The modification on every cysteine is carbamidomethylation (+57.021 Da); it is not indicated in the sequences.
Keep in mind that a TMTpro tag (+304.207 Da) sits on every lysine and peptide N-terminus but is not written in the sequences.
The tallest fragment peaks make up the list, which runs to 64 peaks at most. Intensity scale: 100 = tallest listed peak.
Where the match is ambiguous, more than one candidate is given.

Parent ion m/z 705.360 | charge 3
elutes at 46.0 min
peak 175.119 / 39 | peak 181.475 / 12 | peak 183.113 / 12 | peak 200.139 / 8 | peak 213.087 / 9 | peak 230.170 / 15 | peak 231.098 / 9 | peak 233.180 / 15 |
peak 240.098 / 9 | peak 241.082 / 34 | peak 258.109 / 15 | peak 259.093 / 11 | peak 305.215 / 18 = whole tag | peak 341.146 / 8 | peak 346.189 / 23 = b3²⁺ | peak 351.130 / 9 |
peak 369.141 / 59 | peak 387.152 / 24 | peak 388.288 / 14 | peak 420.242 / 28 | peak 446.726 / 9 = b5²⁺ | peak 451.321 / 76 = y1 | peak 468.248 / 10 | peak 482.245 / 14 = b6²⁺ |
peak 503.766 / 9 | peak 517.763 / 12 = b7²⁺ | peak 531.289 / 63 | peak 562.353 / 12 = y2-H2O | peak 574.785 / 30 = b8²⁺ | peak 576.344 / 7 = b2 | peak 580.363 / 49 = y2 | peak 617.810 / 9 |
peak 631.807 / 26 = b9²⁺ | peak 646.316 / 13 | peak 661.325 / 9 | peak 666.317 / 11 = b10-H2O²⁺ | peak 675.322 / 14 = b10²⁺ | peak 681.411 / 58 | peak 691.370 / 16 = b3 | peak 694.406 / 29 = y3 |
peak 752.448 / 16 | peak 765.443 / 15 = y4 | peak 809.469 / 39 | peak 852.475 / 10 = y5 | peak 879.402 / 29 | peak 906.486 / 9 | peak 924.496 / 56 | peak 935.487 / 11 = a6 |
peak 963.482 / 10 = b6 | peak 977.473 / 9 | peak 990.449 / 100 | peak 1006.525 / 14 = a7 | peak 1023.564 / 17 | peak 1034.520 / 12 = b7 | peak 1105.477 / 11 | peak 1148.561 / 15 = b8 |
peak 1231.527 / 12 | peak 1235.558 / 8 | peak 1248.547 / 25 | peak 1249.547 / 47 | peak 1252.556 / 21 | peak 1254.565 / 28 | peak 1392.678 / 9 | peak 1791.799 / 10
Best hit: RDDNSAANNSANEK 99%
PTMs: only the fixed ones; Calculated mass: 2113.0645 Da; Matched intensity: 31%; Bond coverage: 11 of 13; Neutral mass: 2113.058 Da

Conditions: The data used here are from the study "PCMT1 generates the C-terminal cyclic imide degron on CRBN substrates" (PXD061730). The study's record names Homo sapiens and Mus musculus. The sample: run type: fraction series; material: hippocampus; tmt channels: wild type and Crbn knockout mice (4 each); fraction: 7. The protease here was trypsin. Instrument used: Orbitrap Eclipse. Fragmentation used: HCD.